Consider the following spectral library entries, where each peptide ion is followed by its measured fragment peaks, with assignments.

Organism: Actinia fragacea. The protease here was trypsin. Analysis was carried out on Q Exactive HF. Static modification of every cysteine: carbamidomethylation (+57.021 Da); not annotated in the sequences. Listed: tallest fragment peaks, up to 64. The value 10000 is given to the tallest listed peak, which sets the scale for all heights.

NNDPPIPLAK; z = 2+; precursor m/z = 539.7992
974.527 | 371
964.459 | 398
893.421 | 443
850.503 | 469 <y8>
815.321 | 853
735.474 | 10000 <y7>
717.465 | 371
700.295 | 312
638.422 | 2939 <y6>
607.380 | 823
590.186 | 508
589.370 | 524 <int(PPIPLA)>
571.252 | 543
518.334 | 460 <int(PPIPL)>
501.264 | 361
428.286 | 7241 <y4>
410.275 | 302 <y4-H2O>
408.236 | 698
408.190 | 481
390.107 | 417
368.241 | 2395 <y7^2+>
344.120 | 1412 <b3>
327.093 | 1661 <b3-NH3>
326.109 | 294 <b3-H2O>
310.138 | 306 <int(DPP)>
310.066 | 1991
309.082 | 406
308.196 | 1023 <int(PPI)>
292.056 | 375
285.082 | 419
282.180 | 821 <int(PLA)>
275.080 | 289
268.056 | 356
248.160 | 377
245.076 | 347
240.060 | 381
238.082 | 403
230.077 | 474 <int(ND)>
229.093 | 3203 <b2>
218.149 | 1240 <y2>
215.139 | 309
212.066 | 3225 <b2-NH3>
211.144 | 525 <int(PI)>
210.539 | 345
201.123 | 916 <y2-NH3>
201.097 | 461 <a2>
195.040 | 1014
187.144 | 720
185.128 | 356 <int(LA)>
184.071 | 1892
183.149 | 487 <int(PI-CO)>
175.119 | 430
173.092 | 277
170.056 | 266
167.045 | 312
157.133 | 317 <int(LA-CO)>
147.113 | 917 <y1>
142.061 | 275
136.076 | 1019
133.043 | 364
130.086 | 432 <y1-NH3>
129.102 | 877 <y1-H2O>
120.081 | 320
102.055 | 287
Certainty: high